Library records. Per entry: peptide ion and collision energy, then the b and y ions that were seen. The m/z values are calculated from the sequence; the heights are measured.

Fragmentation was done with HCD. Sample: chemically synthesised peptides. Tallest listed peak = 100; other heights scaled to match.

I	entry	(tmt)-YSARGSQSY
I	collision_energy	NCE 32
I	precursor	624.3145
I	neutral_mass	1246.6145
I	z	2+
182.081 | 45 (y1)
269.113 | 58 (y2)
354.206 | 30 (b4^2)
382.716 | 9 (b5^2)
393.234 | 34 (b1)
397.172 | 6 (y3)
426.232 | 14 (b6^2)
480.266 | 17 (b2)
490.262 | 50 (b7^2)
533.778 | 100 (b8^2)
551.303 | 28 (b3)
697.326 | 7 (y6)
707.404 | 6 (b4)
768.363 | 23 (y7)
851.457 | 8 (b6)
855.396 | 84 (y8)
979.516 | 10 (b7)
1066.548 | 5 (b8)

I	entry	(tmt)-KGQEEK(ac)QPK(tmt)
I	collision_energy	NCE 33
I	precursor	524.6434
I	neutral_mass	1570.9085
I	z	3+
237.168 | 13 (y2^2)
376.276 | 12 (y1)
386.250 | 2 (y4^2)
415.287 | 8 (b2)
473.328 | 100 (y2)
486.272 | 9 (b6^2)
543.345 | 10 (b3)
550.301 | 4 (b7^2)
601.387 | 12 (y3)
672.388 | 12 (b4)
771.493 | 4 (y4)
801.430 | 15 (b5)
971.536 | 5 (b6)
1099.594 | 3 (b7)

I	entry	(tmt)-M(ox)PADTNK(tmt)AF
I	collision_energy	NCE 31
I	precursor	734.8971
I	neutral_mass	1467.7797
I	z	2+
377.206 | 57 (b1)
545.295 | 2 (b3)
546.798 | 9 (y8^2)
594.381 | 8 (y3)
616.839 | 12 (b7^2)
652.358 | 19 (b8^2)
660.322 | 16 (b4)
708.424 | 13 (y4)
761.370 | 1 (b5)
809.472 | 55 (y5)
875.413 | 2 (b6)
924.499 | 9 (y6)
995.536 | 5 (y7)
1092.589 | 100 (y8)
1232.671 | 2 (b7)

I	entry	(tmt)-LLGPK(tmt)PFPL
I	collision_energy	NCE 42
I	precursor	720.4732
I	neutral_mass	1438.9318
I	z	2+
229.155 | 75 (y2)
343.254 | 100 (b1)
376.223 | 4 (y3)
456.338 | 47 (b2)
473.276 | 5 (y4)
484.339 | 61 (b5^2)
513.360 | 36 (b3)
532.865 | 5 (b6^2)
606.399 | 21 (b7^2)
610.413 | 2 (b4)
830.534 | 3 (y5)
927.586 | 5 (y6)
967.670 | 3 (b5)
984.608 | 9 (y7)
1097.692 | 6 (y8)
1211.792 | 1 (b7)

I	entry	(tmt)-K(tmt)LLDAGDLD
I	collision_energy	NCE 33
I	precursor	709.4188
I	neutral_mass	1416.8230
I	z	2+
247.129 | 3 (y2)
464.815 | 44 (b4^2)
500.334 | 6 (b5^2)
528.845 | 6 (b6^2)
586.358 | 100 (b7^2)
642.900 | 24 (b8^2)
813.596 | 1 (b3)
928.623 | 2 (b4)
1171.709 | 2 (b7)

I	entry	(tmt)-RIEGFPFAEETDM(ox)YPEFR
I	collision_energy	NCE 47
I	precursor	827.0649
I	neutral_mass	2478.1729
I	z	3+
175.119 | 61 (y1)
193.639 | 17 (b1^2)
250.181 | 2 (b2^2)
274.645 | 1 (y4^2)
314.703 | 34 (b3^2)
322.187 | 100 (y2)
343.213 | 42 (b4^2)
386.271 | 28 (b1)
416.748 | 45 (b5^2)
451.230 | 3 (y3)
465.274 | 83 (b6^2)
499.355 | 4 (b2)
538.808 | 36 (b7^2)
548.283 | 43 (y4)
574.327 | 14 (b8^2)
628.398 | 20 (b3)
638.848 | 12 (b9^2)
685.419 | 28 (b4)
703.369 | 3 (b10^2)
711.346 | 16 (y5)
811.407 | 3 (b12^2)
832.488 | 36 (b5)
858.381 | 2 (y6)
1076.609 | 5 (b7)
1147.646 | 3 (b8)
1276.689 | 1 (b9)

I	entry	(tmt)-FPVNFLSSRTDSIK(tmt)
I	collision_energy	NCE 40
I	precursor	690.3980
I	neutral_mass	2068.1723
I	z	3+
376.276 | 85 (y1)
377.239 | 80 (b1)
474.291 | 6 (b2)
474.787 | 3 (y6^2)
489.360 | 22 (y2)
518.303 | 3 (y7^2)
561.819 | 3 (y8^2)
573.360 | 21 (b3)
576.392 | 60 (y3)
639.364 | 5 (b9^2)
687.403 | 46 (b4)
691.419 | 15 (y4)
691.896 | 5 (y10^2)
747.401 | 17 (b11^2)
748.917 | 12 (y11^2)
790.917 | 6 (b12^2)
792.466 | 22 (y5)
798.451 | 6 (y12^2)
834.471 | 27 (b5)
846.978 | 100 (y13^2)
947.555 | 15 (b6)
948.568 | 16 (y6)
1034.587 | 4 (b7)
1035.600 | 3 (y7)
1122.632 | 10 (y8)
1382.784 | 4 (y10)
1496.827 | 5 (y11)

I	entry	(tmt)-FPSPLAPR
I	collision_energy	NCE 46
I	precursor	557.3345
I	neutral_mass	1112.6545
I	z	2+
175.119 | 29 (y1)
272.172 | 39 (y2)
277.176 | 2 (y5^2)
343.209 | 15 (y3)
369.219 | 9 (y7^2)
377.239 | 73 (b1)
456.293 | 7 (y4)
474.291 | 9 (b2)
553.346 | 32 (y5)
561.323 | 100 (b3)
640.378 | 13 (y6)
658.376 | 4 (b4)
737.430 | 72 (y7)
771.460 | 20 (b5)
842.497 | 5 (b6)

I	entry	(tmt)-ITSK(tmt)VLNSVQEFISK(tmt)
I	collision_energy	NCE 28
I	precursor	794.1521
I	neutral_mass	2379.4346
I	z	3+
343.254 | 13 (b1)
376.276 | 20 (y1)
444.302 | 4 (b2)
444.800 | 8 (b4^2)
463.308 | 68 (y2)
490.784 | 6 (y6^2)
494.334 | 14 (b5^2)
550.876 | 33 (b6^2)
576.392 | 40 (y3)
607.897 | 34 (b7^2)
651.413 | 39 (b8^2)
700.948 | 100 (b9^2)
723.460 | 38 (y4)
764.977 | 73 (b10^2)
829.498 | 94 (b11^2)
852.503 | 25 (y5)
903.032 | 48 (b12^2)
925.561 | 4 (y12^2)
959.574 | 40 (b13^2)
969.077 | 4 (y13^2)
980.561 | 28 (y6)
1003.090 | 16 (b14^2)
1019.601 | 16 (y14^2)
1079.630 | 6 (y7)
1166.662 | 6 (y8)

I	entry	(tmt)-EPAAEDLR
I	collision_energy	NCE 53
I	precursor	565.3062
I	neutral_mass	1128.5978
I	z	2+
175.119 | 81 (y1)
288.203 | 100 (y2)
359.213 | 33 (b1)
386.203 | 3 (y7^2)
403.230 | 3 (y3)
456.266 | 8 (b2)
527.303 | 13 (b3)
598.340 | 6 (b4)
727.382 | 1 (b5)
771.400 | 3 (y7)
842.409 | 1 (b6)

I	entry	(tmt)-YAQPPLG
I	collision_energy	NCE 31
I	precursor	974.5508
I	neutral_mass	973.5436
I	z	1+
286.176 | 12 (y3)
383.229 | 46 (y4)
393.234 | 15 (b1)
464.271 | 34 (b2)
592.329 | 100 (b3)
689.382 | 15 (b4)
786.435 | 2 (b5)
899.519 | 7 (b6)

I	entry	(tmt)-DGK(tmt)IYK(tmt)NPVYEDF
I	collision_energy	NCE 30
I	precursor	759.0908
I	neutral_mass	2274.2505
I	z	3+
166.086 | 27 (y1)
281.113 | 20 (y2)
345.197 | 73 (b1)
380.242 | 20 (b3^2)
436.784 | 27 (b4^2)
518.316 | 20 (b5^2)
573.219 | 7 (y4)
696.945 | 27 (b6^2)
753.966 | 100 (b7^2)
769.340 | 20 (y6)
802.492 | 20 (b8^2)
852.027 | 53 (b9^2)
933.558 | 20 (b10^2)
966.038 | 33 (y12^2)
998.080 | 20 (b11^2)
1055.593 | 13 (b12^2)